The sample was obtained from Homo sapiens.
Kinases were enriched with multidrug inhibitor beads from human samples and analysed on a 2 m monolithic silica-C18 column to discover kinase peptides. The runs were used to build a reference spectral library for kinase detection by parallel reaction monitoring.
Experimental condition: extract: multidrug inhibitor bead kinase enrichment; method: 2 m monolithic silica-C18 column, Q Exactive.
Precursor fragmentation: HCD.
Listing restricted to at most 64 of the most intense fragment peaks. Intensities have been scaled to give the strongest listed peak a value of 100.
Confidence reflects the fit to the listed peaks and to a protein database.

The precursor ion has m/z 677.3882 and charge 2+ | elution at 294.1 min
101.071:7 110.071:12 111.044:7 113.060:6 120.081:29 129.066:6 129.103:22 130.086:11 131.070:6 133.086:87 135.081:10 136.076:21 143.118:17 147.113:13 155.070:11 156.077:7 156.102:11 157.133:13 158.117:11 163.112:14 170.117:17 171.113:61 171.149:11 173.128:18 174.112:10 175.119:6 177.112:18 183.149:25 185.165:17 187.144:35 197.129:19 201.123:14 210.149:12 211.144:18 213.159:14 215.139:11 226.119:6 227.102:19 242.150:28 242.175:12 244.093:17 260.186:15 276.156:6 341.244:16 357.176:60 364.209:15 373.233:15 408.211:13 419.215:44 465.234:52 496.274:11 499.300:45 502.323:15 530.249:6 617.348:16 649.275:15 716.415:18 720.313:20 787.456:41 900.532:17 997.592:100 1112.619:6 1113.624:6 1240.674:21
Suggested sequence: IGAN[Deamidated]PLAVDLLEK, 99%
Modified residues: deamidation on N4
Calculated mass: 1352.7551 Da
Bonds covered: 11 of 12
From protein: Mitogen-activated protein kinase 14 (MAPK14, Q16539)
Residues: 275-287
Annotated peaks:
- y1, 147.113
- y2, 276.156
- y4, 502.323
- y5, 617.348
- y6, 716.415
- y7, 787.456
- y8, 900.532
- y9, 997.592
- y9 2+, 499.300
- y10, 1112.619
- y12, 1240.674
- b2, 171.113
- b3, 242.150
- b4, 357.176
- y1-H2O, 129.103
- y1-NH3, 130.086
- a2, 143.118
- int GAN[Deamidated], 244.093
- int PLAVD, 496.274
- y10 13C, 1113.624